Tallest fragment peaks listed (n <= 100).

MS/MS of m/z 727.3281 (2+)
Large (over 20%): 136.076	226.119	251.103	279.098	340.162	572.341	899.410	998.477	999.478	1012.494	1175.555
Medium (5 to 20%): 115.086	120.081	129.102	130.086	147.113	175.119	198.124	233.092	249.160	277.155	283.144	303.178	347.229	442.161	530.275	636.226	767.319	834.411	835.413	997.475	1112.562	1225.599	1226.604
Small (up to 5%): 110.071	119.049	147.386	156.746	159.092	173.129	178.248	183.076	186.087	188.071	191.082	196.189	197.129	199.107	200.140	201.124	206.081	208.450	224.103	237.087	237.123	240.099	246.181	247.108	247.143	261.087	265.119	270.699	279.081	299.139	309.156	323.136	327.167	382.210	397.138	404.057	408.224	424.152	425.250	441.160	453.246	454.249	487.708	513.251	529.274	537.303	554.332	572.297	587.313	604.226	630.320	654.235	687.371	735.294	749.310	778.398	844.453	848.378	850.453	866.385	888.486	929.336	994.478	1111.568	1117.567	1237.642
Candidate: DYYLN[Ammonia-loss]DDPQTVK, probability 75%
Neutral mass: 1452.642 Da
Identified fragments:
- 129.102: y1-H2O
- 130.086: y1-NH3
- 136.076: imm. Y
- 147.113: y1
- 173.129: internal-TV-CO
- 198.124: internal-PQ-CO
- 201.124: internal-TV
- 226.119: internal-PQ
- 246.181: y2
- 249.160: internal-YL-CO
- 251.103: a2
- 261.087: b2-H2O
- 277.155: internal-YL
- 279.098: b2
- 309.156: internal-PQT-H2O
- 327.167: internal-PQT
- 347.229: y3
- 424.152: b3-H2O
- 441.160: internal-LN[Ammonia-loss]DD
- 442.161: b3
- 554.332: y5-H2O
- 572.341: y5
- 687.371: y6
- 899.410: y8
- 994.478: y9-H2O
- 1012.494: y9
- 1175.555: y10

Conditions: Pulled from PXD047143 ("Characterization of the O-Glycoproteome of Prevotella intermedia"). The biological source of the sample is Prevotella intermedia ATCC 25611 = DSM 20706. The digest was prepared with trypsin. Data were collected on Orbitrap Fusion Lumos.